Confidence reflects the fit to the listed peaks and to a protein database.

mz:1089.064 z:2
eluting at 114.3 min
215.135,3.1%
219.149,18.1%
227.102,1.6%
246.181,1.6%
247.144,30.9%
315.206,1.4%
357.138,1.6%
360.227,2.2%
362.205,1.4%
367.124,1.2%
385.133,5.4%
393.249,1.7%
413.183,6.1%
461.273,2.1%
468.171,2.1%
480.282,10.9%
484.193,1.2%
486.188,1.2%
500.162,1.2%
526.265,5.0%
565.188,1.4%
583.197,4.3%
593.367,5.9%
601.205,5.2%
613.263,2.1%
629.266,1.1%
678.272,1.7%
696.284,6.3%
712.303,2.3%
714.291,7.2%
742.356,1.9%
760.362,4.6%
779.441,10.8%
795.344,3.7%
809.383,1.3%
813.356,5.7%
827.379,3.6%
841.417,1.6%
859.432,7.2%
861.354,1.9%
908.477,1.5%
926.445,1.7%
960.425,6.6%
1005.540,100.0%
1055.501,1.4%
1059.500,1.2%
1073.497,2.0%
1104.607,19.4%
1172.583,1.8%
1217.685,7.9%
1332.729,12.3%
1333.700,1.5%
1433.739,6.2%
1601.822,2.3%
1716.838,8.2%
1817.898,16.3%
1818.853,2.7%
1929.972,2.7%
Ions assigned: 246.181 [y2 +VK]; 393.249 [y3 +F]; 480.282 [y4 +S]; 593.367 [y5 +L]; 779.441 [y6 +W]; 908.477 [y7 +E]; 1005.540 [y8 +P]; 1104.607 [y9 +V]; 1217.685 [y10 +L]; 1332.729 [y11 +D]; 1433.739 [y12 +T]; 1601.822 [y14 +D[Dehydrated]A]; 1716.838 [y15 +D]; 1817.898 [y16 +T]; 247.144 [b2 +VF]; 360.227 [b3 +I]; 461.273 [b4 +T]; 960.425 [b9]; 1073.497 [b10 +L]; 1172.583 [b11 +V]; 827.379 [b8-H2O]; 1055.501 [b10-H2O]; 219.149 [a2]; 227.102 [PE internal]; 362.205 [FIT internal]; 385.133 [TDD[Dehydrated]A internal]; 413.183 [PEW internal]; 526.265 [PEWL internal]; 760.362 [PEWLSF internal]
ID: VFITDD[Dehydrated]ATDLVPEWLSFVK (0.60); VFITDDAT[Dehydrated]DLVPEWLSFVK (0.15); VFITD[Dehydrated]DATDLVPEWLSFVK (0.10); anything else (0.15)
The doubt is over which residue is modified.
Organism: Sordaria macrospora; Observed mass: 2176.113 Da

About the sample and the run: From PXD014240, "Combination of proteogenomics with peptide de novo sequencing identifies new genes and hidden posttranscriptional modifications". Source species: Sordaria macrospora. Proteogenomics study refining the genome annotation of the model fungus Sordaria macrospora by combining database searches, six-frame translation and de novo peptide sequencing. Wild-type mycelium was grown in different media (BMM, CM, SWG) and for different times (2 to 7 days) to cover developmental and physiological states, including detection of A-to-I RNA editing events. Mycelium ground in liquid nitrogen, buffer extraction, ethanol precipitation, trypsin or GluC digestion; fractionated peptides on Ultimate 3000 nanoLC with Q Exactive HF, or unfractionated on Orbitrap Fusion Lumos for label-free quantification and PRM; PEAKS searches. Recorded for this sample: strain: R19027 (wild type); genotype: wild type; genome: PRJNA391581; material: mycelium; time: 7 days; medium: BMM liquid medium; method: trypsin digestion, pH 8. Proteins were subjected to digestion with trypsin.